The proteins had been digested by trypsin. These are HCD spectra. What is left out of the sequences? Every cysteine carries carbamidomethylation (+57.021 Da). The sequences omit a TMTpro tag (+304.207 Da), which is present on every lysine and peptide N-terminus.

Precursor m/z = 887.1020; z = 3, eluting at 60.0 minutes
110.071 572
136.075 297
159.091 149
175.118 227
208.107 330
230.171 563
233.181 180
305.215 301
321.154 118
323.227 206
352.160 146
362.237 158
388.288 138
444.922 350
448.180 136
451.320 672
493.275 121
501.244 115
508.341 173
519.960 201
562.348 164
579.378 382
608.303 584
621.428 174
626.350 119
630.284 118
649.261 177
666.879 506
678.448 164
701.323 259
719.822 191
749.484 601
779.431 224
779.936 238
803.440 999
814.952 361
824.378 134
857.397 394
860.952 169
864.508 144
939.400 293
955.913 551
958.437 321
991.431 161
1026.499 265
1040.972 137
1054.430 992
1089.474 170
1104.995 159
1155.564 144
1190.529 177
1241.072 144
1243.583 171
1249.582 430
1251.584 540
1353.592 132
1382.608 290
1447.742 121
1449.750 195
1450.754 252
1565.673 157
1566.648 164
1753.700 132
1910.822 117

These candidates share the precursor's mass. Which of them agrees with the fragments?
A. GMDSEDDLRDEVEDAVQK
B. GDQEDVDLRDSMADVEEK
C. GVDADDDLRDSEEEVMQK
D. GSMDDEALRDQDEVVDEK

Final answer: A, GMDSEDDLRDEVEDAVQK. Matches (b and y ions) = 20 for A, 3 for B, 5 for C and 5 for D.

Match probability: 99%
Fragment ions: {"803.440": "y11^2+", "1054.430": "b7", "451.320": "y1", "749.484": "y4", "608.303": "b3", "955.913": "b14^2+", "579.378": "y2", "305.215": "cleaved tag", "939.400": "b6", "1026.499": "y15^2+", "719.822": "b10^2+", "860.952": "y12^2+", "562.348": "y2-17", "678.448": "y3", "991.431": "b15^2+", "1104.995": "b17^2+", "362.237": "b1", "864.508": "y5", "1040.972": "b16^2+", "824.378": "b5", "493.275": "b2", "1910.822": "b14"}